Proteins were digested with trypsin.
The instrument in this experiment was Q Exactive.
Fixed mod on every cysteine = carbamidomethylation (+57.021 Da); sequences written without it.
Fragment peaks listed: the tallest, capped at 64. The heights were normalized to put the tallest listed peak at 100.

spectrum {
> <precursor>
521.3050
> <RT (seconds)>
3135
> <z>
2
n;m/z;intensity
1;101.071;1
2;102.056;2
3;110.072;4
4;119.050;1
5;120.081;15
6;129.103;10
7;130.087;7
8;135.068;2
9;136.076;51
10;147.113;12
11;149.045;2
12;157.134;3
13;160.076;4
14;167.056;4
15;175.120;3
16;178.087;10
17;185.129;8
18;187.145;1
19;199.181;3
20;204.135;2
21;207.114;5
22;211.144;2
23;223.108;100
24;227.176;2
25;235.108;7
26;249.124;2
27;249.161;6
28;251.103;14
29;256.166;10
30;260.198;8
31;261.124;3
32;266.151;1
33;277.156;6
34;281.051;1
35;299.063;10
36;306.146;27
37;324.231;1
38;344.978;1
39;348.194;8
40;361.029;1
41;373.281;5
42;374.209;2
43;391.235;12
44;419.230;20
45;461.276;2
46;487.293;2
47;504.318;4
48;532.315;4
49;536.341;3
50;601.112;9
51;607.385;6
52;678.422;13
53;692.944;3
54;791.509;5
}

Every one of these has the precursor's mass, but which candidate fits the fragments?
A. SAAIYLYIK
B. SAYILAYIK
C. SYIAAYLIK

Answer: C

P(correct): 99%
Peak annotations: a2 (223.11), Y immonium (136.08), AAY internal (306.15), YIAA internal (419.23), b2 (251.10), y6 (678.42), y1 (147.11), y1-H2O (129.10), IAA internal (256.17), YIA internal (348.19), y2 (260.20), IA internal (185.13), y1-NH3 (130.09), AY internal (235.11), YI internal (277.16), y5 (607.39), YI-CO internal (249.16), y7 (791.51), AY-CO internal (207.11), y3 (373.28), y4 (536.34), LI-CO internal (199.18), IA-CO internal (157.13), LI internal (227.18), AYLI internal (461.28)